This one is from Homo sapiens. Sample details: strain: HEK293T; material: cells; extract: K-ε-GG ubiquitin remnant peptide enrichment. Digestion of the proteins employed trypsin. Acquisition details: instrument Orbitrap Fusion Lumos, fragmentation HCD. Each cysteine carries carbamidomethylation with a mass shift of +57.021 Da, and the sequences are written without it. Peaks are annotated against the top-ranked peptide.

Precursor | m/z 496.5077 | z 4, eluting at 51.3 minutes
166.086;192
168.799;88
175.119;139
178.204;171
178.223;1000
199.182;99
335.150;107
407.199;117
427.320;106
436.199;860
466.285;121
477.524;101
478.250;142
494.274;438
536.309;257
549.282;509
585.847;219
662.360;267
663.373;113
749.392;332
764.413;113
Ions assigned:
mz,ion
175.119,y1 +R
335.150,y2 +C
436.199,y3 +T
549.282,y4 +I
749.392,y6 +SI
494.274,b5
662.360,b7 +PA
First choice: AATHIPAAGDSK(gg)SIITCR
Posterior probability: 0.90
Theoretical neutral mass: 1982.0004 Da
Precursor error: +0.7 ppm
Share of listed intensity explained: 48%
Bonds covered: 7 of 17
Taxon: Homo sapiens
Measured neutral mass: 1982.002 Da
Order not fixed by the main ion series: A1-I5, P6-A7, A8-K12, S13-I14